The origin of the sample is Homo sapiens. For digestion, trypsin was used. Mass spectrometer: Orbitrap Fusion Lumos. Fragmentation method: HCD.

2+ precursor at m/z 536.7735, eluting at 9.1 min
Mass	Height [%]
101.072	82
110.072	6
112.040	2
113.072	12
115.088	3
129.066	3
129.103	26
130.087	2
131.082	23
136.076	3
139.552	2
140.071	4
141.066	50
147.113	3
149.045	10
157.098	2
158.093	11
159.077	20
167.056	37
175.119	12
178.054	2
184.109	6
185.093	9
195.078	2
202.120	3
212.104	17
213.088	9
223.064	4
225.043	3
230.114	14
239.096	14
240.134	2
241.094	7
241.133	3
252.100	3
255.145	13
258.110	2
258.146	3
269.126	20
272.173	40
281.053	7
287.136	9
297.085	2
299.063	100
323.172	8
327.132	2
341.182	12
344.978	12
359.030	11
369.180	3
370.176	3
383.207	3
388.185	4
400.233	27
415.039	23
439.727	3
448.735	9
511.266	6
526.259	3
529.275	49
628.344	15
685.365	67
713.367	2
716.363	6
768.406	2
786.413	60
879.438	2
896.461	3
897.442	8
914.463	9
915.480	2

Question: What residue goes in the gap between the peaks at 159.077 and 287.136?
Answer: The gap is 128.059, which matches glutamine (Q), residue mass 128.059.

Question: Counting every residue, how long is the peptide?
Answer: The peptide is 10 residues long.

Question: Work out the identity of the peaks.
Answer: 175.119: y1 +R; 272.173: y2 +P; 400.233: y3 +Q; 529.275: y4 +E; 628.344: y5 +V; 685.365: y6 +G; 786.413: y7 +T; 159.077: b2 +GT; 287.136: b3 +Q; 388.185: b4 +T; 158.093: y1-17; 255.145: y2-17; 383.207: y3-17; 511.266: y4-18; 768.406: y7-18; 896.461: y8-18; 897.442: y8-17; 448.735: y8-18(2+); 141.066: b2-18; 269.126: b3-18; 370.176: b4-18; 526.259: b6-18; 131.082: a2; 129.103: int. GV-28; 157.098: int. GV; 202.120: int. TQ-28; 212.104: int. TQ-18; 230.114: int. TQ; 240.134: int. TGV-18; 258.110: int. EQ; 258.146: int. TGV; 101.072: immonium Q

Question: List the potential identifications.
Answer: GTQTGVEQPR
Confidence in the match: firm

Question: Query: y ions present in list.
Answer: y1, y2, y3, y4, y5, y6 and y7.

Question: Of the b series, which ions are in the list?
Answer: b2, b3 and b4.